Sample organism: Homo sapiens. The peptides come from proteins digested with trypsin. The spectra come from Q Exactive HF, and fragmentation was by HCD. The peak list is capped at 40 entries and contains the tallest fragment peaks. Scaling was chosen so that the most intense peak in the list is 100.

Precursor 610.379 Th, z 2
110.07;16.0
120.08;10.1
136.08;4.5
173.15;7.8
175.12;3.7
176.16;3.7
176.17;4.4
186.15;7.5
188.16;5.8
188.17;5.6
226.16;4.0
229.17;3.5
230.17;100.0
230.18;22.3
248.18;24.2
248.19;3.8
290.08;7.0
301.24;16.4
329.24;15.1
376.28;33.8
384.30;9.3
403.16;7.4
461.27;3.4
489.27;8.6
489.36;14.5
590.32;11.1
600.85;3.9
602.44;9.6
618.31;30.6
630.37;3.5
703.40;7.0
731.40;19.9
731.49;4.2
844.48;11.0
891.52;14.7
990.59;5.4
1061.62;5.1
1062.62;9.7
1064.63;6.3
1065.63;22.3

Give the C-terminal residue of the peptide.
It is lysine (K).

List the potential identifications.
  [TMT6plex]-MAGELIK[TMT6plex], 0.85

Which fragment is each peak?
* 376.28 = y1
* 489.36 = y2
* 602.44 = y3
* 731.49 = y4
* 489.27 = b3
* 618.31 = b4
* 731.40 = b5
* 844.48 = b6
* 461.27 = a3
* 590.32 = a4
* 703.40 = a5
* 230.17 = tag ion

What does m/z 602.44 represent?
Peak m/z 602.44 -> y3: the last 3 residues (LIK), charge 1+.

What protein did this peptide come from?
Probable ATP-dependent RNA helicase DDX53 (DDX53, Q86TM3), residues 578 to 584.

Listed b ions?
b3, b4, b5 and b6.